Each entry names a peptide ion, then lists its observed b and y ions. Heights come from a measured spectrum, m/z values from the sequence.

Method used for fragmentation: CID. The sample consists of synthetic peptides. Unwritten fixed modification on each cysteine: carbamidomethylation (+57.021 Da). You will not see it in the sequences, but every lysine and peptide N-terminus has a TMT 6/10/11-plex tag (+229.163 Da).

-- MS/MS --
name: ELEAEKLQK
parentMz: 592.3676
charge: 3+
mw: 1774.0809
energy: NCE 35
"Peak m/z","INTENSITY","assignment"
"188.642","3.00","y1++"
"359.213","32.01","b1"
"376.276","29.00","y1"
"472.297","18.99","b2"
"487.842","71.00","y4++"
"504.334","26.00","y2"
"552.363","16.00","y5++"
"579.842","36.01","b6++"
"587.882","3.00","y6++"
"601.339","31.01","b3"
"617.418","25.00","y3"
"636.384","33.01","b7++"
"652.403","29.00","y7++"
"672.377","14.00","b4"
"700.414","46.00","b8++"
"708.945","100.00","y8++"
"801.419","72.02","b5"
"974.676","2.00","y4"
"1103.719","1.00","y5"
"1158.677","1.00","b6"
"1271.761","2.00","b7"

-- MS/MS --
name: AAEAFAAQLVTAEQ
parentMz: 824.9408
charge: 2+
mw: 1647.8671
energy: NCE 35
"Peak m/z","INTENSITY","assignment"
"276.119","9.09","y2"
"347.156","6.82","y3"
"448.204","36.35","y4"
"501.287","4.54","b3"
"547.272","11.36","y5"
"572.324","6.82","b4"
"660.356","20.46","y6"
"719.393","18.18","b5"
"788.415","18.18","y7"
"790.430","20.46","b6"
"859.452","13.64","y8"
"861.467","25.00","b7"
"930.489","9.09","y9"
"989.525","38.65","b8"
"1077.557","4.54","y10"
"1102.609","29.54","b9"
"1148.595","2.27","y11"
"1201.678","100.00","b10"
"1302.725","20.46","b11"
"1373.763","29.54","b12"
"1502.805","9.09","b13"

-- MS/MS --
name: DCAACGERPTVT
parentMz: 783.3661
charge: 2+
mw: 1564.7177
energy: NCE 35
"Peak m/z","INTENSITY","assignment"
"320.182","1.00","y3"
"345.197","33.01","b1"
"417.234","6.00","y4"
"505.228","14.00","b2"
"573.336","27.00","y5"
"575.253","93.02","b8++"
"576.265","25.00","b3"
"623.779","3.00","b9++"
"647.302","34.01","b4"
"674.303","42.99","b10++"
"702.378","39.99","y6"
"723.837","100.00","b11++"
"759.400","16.00","y7"
"807.333","25.00","b5"
"864.354","13.00","b6"
"919.430","18.01","y8"
"990.467","18.01","y9"
"993.397","54.98","b7"
"1061.504","15.00","y10"
"1149.498","10.00","b8"
"1221.535","49.00","y11"
"1347.598","3.00","b10"